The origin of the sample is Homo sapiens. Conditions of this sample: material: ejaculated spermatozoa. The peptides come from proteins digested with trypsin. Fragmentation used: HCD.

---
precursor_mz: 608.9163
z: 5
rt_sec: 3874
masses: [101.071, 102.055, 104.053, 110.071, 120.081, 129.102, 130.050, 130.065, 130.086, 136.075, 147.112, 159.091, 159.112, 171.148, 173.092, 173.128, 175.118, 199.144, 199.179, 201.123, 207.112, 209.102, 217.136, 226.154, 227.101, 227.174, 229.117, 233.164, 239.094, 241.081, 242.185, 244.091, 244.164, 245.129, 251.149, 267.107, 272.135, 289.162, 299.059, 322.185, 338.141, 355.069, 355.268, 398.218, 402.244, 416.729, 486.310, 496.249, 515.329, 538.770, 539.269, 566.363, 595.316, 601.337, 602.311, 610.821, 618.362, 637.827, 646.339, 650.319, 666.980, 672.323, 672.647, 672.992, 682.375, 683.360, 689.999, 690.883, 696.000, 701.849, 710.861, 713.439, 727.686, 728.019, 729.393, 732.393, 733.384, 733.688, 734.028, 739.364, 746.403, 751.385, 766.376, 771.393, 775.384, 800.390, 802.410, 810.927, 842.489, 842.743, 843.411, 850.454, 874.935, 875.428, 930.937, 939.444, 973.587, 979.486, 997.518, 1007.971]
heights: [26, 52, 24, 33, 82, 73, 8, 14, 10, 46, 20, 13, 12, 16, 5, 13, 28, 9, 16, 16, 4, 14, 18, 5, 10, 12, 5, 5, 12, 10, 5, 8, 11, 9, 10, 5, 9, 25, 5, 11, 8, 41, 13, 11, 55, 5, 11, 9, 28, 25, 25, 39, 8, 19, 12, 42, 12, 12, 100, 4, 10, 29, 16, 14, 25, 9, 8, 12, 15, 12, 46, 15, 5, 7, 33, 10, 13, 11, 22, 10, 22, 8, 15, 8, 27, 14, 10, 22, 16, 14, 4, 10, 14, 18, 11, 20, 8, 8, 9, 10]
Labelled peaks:
175.12,y1
289.16,y2
402.24,y3
515.33,y4
610.82,y9++
646.34,y10++
710.86,y11++
775.38,y12++
874.94,y14++
939.44,y15++
1007.97,y16++
672.32,y16+++
696.00,y17+++
733.69,y18+++
771.39,y19+++
242.19,b2
355.27,b3
486.31,b4
601.34,b5
729.39,b6
842.49,b7
682.38,b12++
746.40,b13++
810.93,b14++
842.74,b21+++
272.14,y2-NH3
602.31,y9-NH3++
637.83,y10-NH3++
701.85,y11-H2O++
766.38,y12-H2O++
930.94,y15-NH3++
802.41,b14-NH3++
199.18,int LL-CO
209.10,int AH
217.14,int LM-CO
227.17,int LL
244.09,int DQ
245.13,int LM
267.11,int HE
322.19,int IAH
101.07,immonium Q
102.06,immonium E
104.05,immonium M
110.07,immonium H
136.08,immonium Y
734.03,y18+++ iso1
Assignment: KLLMDQLIAHEAQEEAYREEQLINR
Estimated probability: 0.99
Modifications: none
Calculated mass: 3039.5448 Da
Bonds covered: 19 of 24
Protein match: Sperm flagellar protein 2 (SPEF2, Q9C093)
Observed mass: 3039.545 Da
Order taken from the database: K1-L2, Y17-Q21